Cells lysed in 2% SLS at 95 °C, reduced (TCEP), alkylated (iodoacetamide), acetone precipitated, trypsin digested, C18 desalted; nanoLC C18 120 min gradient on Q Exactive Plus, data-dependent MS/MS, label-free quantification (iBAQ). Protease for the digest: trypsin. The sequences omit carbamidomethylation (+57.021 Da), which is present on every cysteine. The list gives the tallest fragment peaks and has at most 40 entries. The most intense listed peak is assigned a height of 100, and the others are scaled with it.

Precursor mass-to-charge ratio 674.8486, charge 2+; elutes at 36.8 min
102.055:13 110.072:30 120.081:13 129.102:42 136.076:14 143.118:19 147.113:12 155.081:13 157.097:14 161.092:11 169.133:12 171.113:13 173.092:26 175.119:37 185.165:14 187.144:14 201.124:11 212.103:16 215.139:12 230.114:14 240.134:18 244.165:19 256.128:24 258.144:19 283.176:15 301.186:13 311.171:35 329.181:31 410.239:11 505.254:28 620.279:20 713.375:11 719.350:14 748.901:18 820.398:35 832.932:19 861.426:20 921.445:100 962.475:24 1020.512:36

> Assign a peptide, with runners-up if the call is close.
VGTAVTTVDAAGMR
Confidence in the match: very high

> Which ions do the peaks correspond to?
175.119 (y1), 505.254 (y5), 620.279 (y6), 719.350 (y7), 820.398 (y8), 921.445 (y9), 1020.512 (y10), 157.097 (b2), 258.144 (b3), 329.181 (b4), 240.134 (b3-H2O), 311.171 (b4-H2O), 410.239 (b5-H2O), 129.102 (a2), 301.186 (a4), 143.118 (AV-CO internal), 155.081 (TA-H2O internal), 171.113 (AV internal), 173.092 (TA internal), 201.124 (VT internal), 212.103 (GTA-H2O internal), 230.114 (GTA internal)

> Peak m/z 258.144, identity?
The signal at m/z 258.144 is annotated b3: the first 3 residues (VGT), charge 1+.